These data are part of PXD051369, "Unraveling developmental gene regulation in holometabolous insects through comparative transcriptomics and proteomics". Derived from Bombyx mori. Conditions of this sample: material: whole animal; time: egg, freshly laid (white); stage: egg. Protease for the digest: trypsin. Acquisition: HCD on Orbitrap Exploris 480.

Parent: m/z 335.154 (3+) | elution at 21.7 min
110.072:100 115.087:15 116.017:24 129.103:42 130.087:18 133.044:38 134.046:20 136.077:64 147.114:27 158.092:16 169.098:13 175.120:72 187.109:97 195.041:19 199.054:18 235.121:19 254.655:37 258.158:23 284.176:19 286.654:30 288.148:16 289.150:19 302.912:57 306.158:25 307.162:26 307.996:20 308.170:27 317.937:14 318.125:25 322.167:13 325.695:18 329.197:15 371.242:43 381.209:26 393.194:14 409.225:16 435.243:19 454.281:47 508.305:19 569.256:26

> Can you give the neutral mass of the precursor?
M = (m/z − 1.00728) × 3 = 1002.440 Da.

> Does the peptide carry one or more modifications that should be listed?
Yes, this peptide has carbamidomethylation on C1 and oxidation on M7.

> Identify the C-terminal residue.
The residue is arginine (R).

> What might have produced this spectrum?
C[+57.0215]EAAHLM[+15.9949]R (98%)

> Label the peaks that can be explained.
175.12 is y1, 435.24 is y3, 286.65 is y4++, 322.17 is y5++, 158.09 is y1-NH3, 258.16 is y2-CH4SO, 371.24 is y3-CH4SO, 254.66 is y4-CH4SO++, 133.04 is a1, 110.07 is imm(H)

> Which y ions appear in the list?
y1, y3, y4 and y5.

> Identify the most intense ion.
The peak at m/z 110.072 is imm(H): the immonium ion of histidine.